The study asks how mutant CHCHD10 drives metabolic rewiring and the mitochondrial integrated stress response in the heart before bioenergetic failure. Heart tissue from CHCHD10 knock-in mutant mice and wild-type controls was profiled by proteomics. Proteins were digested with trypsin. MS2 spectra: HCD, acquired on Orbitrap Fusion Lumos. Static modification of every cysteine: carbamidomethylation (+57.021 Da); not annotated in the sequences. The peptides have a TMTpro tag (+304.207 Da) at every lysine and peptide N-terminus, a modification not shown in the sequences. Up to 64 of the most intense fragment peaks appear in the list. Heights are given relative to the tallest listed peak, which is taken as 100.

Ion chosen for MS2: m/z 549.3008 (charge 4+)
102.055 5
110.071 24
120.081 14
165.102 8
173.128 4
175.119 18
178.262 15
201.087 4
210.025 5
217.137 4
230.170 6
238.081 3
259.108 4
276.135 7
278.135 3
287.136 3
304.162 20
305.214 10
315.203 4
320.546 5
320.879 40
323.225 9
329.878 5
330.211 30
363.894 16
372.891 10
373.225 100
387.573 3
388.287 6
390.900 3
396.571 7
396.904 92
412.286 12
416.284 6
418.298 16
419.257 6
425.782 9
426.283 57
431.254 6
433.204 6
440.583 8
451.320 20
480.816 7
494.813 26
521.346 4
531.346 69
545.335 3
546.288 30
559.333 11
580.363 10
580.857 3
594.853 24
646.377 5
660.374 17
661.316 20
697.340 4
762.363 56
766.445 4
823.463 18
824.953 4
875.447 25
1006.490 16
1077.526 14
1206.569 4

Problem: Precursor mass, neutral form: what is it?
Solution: 2193.174 Da, calculated as (m/z − 1.00728) × 4.

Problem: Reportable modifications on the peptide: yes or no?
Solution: No reportable modification.

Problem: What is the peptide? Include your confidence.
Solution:
- NKHEAMITDLEER	0.99

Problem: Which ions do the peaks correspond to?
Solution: 102.055: immonium E, 110.071: immonium H, 175.119: y1, 201.087: int(EA), 287.136: y2-NH3, 304.162: y2, 305.214: intact tag, 330.211: b3³⁺, 373.225: b4³⁺, 396.904: b5³⁺, 419.257: b1, 426.283: b2²⁺, 433.204: y3, 440.583: b6³⁺, 494.813: b3²⁺, 546.288: y4, 559.333: b4²⁺, 594.853: b5²⁺, 660.374: b6²⁺, 661.316: y5, 762.363: y6, 824.953: b9²⁺, 875.447: y7, 1006.490: y8, 1077.526: y9, 1206.569: y10

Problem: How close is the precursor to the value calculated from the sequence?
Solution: Referenced to the computed m/z of 549.3000, the error is +1.5 ppm.